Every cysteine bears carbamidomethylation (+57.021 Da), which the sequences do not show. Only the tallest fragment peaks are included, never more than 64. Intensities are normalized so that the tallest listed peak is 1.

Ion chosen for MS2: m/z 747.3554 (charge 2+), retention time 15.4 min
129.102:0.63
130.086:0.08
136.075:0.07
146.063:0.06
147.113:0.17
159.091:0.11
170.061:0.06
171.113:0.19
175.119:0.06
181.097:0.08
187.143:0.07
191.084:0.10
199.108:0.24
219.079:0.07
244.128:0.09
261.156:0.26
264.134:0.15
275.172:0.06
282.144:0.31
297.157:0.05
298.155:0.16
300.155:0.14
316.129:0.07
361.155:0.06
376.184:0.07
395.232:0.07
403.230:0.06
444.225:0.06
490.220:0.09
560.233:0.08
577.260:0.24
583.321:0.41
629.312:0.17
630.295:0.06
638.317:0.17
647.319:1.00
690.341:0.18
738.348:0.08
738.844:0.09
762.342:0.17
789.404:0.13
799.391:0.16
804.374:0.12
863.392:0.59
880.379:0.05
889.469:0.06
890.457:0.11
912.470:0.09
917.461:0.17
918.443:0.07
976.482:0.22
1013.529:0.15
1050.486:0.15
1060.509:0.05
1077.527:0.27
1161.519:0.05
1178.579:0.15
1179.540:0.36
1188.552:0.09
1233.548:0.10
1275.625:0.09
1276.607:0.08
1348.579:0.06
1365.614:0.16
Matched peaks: y1-H2O (129.10), y10 (1179.54), y2 (261.16), y5 (577.26), y6 (690.34), b7 (917.46), y1 (147.11), b2-NH3 (298.16), y11 (1365.61), y9 (1050.49), y7 (789.40), b6 (804.37), imm(W) (159.09), y8 (890.46), b10 (1233.55), y2-NH3 (244.13), y4 (490.22), precursor-NH3²⁺ (738.84), y1-NH3 (130.09), precursor-H2O²⁺ (738.35), y5-NH3 (560.23), y3 (376.18), b3 (444.23), y11-NH3 (1348.58), int. CTV (361.16), y10-H2O (1161.52)
Shortlist:
1) KWECTVISNDNK, 0.99
Precursor mass error: -1.2 ppm; Intensity explained: 39%; Bonds covered: 11 of 11; Source protein: Na(+)-translocating NADH-quinone reductase subunit F (nqrF, Q9X4Q8); Position in protein: 132-143

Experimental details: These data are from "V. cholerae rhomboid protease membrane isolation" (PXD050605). Derived from Vibrio cholerae O1 biovar El Tor str. N16961. Cleaved with trypsin. The mass spectrometer was Orbitrap Fusion Lumos.